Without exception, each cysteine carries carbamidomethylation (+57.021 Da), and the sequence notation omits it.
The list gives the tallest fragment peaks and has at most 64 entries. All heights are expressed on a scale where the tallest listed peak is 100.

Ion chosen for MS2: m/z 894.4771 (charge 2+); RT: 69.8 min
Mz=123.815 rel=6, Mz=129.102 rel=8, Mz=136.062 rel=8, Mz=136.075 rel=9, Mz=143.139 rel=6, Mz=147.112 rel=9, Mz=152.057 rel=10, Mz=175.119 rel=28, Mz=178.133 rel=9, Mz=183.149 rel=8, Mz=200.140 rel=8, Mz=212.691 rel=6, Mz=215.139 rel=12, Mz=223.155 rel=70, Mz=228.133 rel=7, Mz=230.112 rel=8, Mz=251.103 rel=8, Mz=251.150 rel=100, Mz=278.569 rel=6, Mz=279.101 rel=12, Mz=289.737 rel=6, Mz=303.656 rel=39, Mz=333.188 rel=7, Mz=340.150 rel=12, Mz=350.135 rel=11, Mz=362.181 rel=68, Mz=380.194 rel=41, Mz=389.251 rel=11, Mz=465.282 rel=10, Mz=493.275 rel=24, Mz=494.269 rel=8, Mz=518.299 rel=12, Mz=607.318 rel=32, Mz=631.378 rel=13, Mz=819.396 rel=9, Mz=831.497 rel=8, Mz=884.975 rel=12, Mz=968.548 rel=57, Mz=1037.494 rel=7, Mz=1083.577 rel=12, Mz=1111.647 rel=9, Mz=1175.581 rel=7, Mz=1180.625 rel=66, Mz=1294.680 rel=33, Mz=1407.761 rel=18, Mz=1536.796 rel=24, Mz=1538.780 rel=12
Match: HLEINPDHSIIETLR as its M+1 isotope (90%)
Modified residues: none | Molecular formula: C78H127N23O25 | Calculated mass: 1785.9373 Da | Bonds covered: 11 of 14 | Observed mass: 1786.940 Da (M+1 peak)
Marked peaks: b2 251.15; a2 223.16; b3-H2O 362.18; y10 1180.63; y8 968.55; b3 380.19; y11 1294.68; b5 607.32; y1 175.12; b4 493.28; y13 1536.80; y12 1407.76; y5 631.38; y4 518.30; int(TL) 215.14; y9 1083.58; precursor-H2O^2+ 884.98; y3 389.25; a4 465.28; b7 819.40; int(IN-CO) 200.14; y7 831.50; int(IN) 228.13

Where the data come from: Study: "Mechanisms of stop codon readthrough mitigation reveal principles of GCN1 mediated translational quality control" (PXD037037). Species in the dataset: Caenorhabditis elegans and Homo sapiens. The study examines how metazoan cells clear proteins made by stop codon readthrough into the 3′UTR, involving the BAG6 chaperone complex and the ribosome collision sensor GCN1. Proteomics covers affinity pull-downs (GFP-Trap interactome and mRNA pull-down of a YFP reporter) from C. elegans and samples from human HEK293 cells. For digestion, trypsin was used. How were the spectra acquired? On Q Exactive HF, using HCD.